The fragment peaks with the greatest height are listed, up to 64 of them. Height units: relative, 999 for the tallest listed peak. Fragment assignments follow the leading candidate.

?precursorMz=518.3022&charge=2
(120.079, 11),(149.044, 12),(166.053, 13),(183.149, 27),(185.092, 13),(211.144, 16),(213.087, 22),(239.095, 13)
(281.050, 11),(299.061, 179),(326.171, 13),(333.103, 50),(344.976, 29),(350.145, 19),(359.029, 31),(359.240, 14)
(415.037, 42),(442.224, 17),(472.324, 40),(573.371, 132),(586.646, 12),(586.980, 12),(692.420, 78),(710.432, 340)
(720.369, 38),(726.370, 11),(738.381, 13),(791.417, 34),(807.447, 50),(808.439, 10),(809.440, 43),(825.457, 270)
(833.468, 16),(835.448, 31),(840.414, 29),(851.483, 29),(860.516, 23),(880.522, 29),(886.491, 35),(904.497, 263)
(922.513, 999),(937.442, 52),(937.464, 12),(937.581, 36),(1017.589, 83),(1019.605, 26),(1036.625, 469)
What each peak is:
y_3 +RAL 359.240
y_4 +I 472.324
y_5 +T 573.371
y_6 +H 710.432
y_7 +D 825.457
y_8 +P 922.513
b_2 +IP 211.144
b_3 +D 326.171
b_7 833.468
b_8 +A 904.497
y_6-18 692.420
y_7-18 807.447
b_8-18 886.491
a_2 183.149
internal PD-28 185.092
internal PD 213.087
internal PDH 350.145
First choice: IPDHTIRAL (99%)
Formula: C46H78N14O13 | Monoisotopic mass: 1034.5873 Da | Precursor neutral mass: 1034.590 Da

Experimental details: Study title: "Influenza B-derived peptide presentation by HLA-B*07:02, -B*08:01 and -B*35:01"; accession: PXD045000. The sample originates from Homo sapiens. Experimental condition: strain: C1R.B*07:02; material: B-lymphoblastoid cells; genotype: transfected with HLA-B*07:02; treatment: uninfected; extract: HLA class I peptides immunopurified with W6/32 antibody; fraction: pool 5. No protease was added before measurement. Tandem mass spectra were obtained on Q Exactive.